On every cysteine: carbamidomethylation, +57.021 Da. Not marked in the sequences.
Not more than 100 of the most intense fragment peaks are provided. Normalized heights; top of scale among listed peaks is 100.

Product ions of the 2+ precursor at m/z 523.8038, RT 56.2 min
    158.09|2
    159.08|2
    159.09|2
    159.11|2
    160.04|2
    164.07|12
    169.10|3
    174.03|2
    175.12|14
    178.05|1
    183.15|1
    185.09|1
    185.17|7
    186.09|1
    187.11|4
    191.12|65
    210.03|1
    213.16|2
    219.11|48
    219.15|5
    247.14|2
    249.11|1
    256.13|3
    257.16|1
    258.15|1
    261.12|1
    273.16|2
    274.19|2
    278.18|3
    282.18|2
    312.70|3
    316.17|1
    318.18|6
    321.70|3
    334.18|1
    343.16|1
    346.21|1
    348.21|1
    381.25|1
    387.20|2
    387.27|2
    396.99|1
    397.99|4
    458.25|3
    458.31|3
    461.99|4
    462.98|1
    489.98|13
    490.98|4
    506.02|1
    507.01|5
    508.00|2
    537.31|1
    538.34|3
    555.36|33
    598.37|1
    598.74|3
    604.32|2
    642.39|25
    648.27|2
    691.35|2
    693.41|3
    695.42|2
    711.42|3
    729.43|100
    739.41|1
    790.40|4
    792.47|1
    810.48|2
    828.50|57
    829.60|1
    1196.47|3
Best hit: AFVSSPALVR [99%]
PTMs: none
Formula: C48H79N13O13
Error: +1.0 ppm
Bonds covered: 8 of 9
Observed mass: 1045.593 Da
Order not fixed by the main ion series: A1-F2
Labelled peaks: {"y1-NH3": 158.09, "internal VS-CO": 159.11, "internal PA": 169.10, "y1": 175.12, "internal SP": 185.09, "internal LV-CO": 185.17, "internal VS": 187.11, "a2": 191.12, "internal LV": 213.16, "b2": 219.11, "internal FV-CO": 219.15, "internal FV": 247.14, "internal SPA": 256.13, "y2-NH3": 257.16, "y2": 274.19, "y5++": 278.18, "internal PAL": 282.18, "y6-H2O++": 312.70, "internal FVS-H2O": 316.17, "b3": 318.18, "y6++": 321.70, "internal FVS": 334.18, "internal SSPA": 343.16, "internal PALV": 381.25, "b4-H2O": 387.20, "y3": 387.27, "y4": 458.31, "y5-NH3": 538.34, "y5": 555.36, "y6": 642.39, "y7-H2O": 711.42, "y7": 729.43, "y8-H2O": 810.48, "y8": 828.50}

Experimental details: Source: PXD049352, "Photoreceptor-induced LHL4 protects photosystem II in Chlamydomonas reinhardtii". Source organism: Chlamydomonas reinhardtii. The study examines how the LHC-like protein LHL4, induced by UV-B and blue light photoreceptor signalling in Chlamydomonas reinhardtii, protects photosystem II under light stress. Crosslinking mass spectrometry was applied to LHL4-containing blue native gel bands from thylakoids to map its interaction with monomeric photosystem II core complexes. Protein digestion was performed with trypsin. The measurements were made on Orbitrap Exploris 480.